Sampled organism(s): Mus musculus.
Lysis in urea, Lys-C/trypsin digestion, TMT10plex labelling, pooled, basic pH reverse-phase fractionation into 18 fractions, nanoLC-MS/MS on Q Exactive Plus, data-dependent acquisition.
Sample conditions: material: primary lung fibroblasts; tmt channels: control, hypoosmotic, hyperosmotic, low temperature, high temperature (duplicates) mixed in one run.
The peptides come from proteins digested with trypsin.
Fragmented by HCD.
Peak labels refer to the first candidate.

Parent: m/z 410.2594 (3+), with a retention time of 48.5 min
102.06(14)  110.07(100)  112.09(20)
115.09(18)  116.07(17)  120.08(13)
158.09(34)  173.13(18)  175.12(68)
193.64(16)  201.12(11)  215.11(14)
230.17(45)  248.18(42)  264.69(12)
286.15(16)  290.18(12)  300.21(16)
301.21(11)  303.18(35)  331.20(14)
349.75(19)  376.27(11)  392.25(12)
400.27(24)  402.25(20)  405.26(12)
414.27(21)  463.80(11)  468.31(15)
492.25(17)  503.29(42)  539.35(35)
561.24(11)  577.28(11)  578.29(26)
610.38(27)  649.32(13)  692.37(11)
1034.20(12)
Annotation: 175.12 y1, 303.18 y3, 402.25 y4, 503.29 y5, 193.64 b1++, 414.27 b6++, 463.80 b7++, 158.09 y1-NH3, 215.11 y2-NH3, 286.15 y3-NH3, 468.31 b2-NH3, 539.35 b3-NH3, 610.38 b4-NH3, 405.26 b6-H2O++, 173.13 internal VT-CO, 201.12 internal VT, 112.09 R-NH3 immonium, 230.17 intact tag
Best candidate: [TMT6plex]-RVAAVTVAGR [0.99]
Molecular formula: C50[13C]4H98N17[15N]O14
Precursor error: -4.1 ppm
Explained intensity: 51%
Bonds covered: 5 of 9
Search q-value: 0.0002
From protein: Probable ATP-dependent RNA helicase DHX35 (Dhx35, A2ACQ1)
Protein positions: 110-119
Organism: Mus musculus
Order taken from the database: V2-V5, A8-G9